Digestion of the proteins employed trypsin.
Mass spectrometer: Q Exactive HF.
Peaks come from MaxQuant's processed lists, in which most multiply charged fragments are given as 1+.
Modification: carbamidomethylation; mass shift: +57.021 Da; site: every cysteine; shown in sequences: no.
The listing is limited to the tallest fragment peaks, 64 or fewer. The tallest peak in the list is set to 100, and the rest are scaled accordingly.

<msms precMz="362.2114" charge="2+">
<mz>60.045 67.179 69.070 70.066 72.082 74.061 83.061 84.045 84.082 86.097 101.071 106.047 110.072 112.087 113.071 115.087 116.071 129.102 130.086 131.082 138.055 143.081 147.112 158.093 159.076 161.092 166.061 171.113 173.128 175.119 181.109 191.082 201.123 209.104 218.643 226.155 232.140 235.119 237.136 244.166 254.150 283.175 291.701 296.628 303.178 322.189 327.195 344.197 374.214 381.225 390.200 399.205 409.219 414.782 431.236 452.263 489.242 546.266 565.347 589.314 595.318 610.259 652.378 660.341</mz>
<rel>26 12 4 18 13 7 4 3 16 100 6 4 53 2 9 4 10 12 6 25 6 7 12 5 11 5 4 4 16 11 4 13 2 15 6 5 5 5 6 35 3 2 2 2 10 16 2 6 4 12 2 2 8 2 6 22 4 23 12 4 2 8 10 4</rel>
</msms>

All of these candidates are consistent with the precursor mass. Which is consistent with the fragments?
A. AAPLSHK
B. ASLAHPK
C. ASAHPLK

ASLAHPK, candidate B. Matched b and y ions by option: 3 for A, 8 for B and 5 for C.

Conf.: 0.99
Peak annotations: 86.10 is immonium L/I; 110.07 is immonium H; 244.17 is y2; 60.05 is immonium S; 131.08 is a2; 452.26 is y4; 70.07 is immonium P; 173.13 is int. SL-CO; 322.19 is int. LAH; 84.08 is immonium K-NH3; 209.10 is int. AH; 565.35 is y5; 381.23 is y3; 129.10 is y1-H2O; 147.11 is y1; 159.08 is b2; 652.38 is y6; 409.22 is int. SLAH; 130.09 is y1-NH3; 235.12 is int. HP; 226.16 is y2-H2O; 181.11 is int. AH-CO; 254.15 is b3-H2O; 201.12 is int. SL; 283.18 is y5^2+